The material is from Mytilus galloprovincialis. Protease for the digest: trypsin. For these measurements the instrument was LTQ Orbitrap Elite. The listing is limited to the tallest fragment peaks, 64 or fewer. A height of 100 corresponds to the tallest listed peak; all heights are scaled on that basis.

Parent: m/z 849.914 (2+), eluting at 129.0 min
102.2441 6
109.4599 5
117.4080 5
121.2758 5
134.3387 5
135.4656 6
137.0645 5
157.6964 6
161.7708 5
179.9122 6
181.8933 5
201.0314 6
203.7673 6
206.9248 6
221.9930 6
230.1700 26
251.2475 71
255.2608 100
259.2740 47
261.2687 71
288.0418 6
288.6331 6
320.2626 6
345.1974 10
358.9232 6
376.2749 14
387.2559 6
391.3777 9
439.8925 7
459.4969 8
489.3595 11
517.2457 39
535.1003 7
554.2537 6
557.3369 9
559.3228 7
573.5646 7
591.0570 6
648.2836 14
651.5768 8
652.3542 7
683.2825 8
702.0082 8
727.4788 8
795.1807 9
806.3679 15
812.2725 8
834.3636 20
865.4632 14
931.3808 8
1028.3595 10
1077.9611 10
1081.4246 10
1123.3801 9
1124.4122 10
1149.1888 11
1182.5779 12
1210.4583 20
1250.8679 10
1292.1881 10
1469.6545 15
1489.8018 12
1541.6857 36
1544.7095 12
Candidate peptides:
1. [TMT6plex]-DGDMWSC[Carbamidomethyl]EIK[TMT6plex]	near certain
Mods: a TMT 6/10/11-plex tag on the N-terminus, carbamidomethylation on C7 and a TMT 6/10/11-plex tag on K10
Chemical formula: C67[13C]8H117N15[15N]2O23S2
Monoisotopic mass: 1697.8159 Da
Intensity explained: 23%
Protein: Uncharacterized protein (MGAL_10B077548, A0A8B6G9E9)
Location: 47-56
Taxon: Mytilus galloprovincialis
Measured neutral mass: 1697.813 Da
Fragment annotation: 230.1700 intact tag, 345.1974 b_1, 376.2749 y_1, 489.3595 y_2, 517.2457 b_3, 648.2836 b_4, 806.3679 a_5, 834.3636 b_5, 865.4632 y_5, 1081.4246 b_7, 1182.5779 y_7, 1210.4583 b_8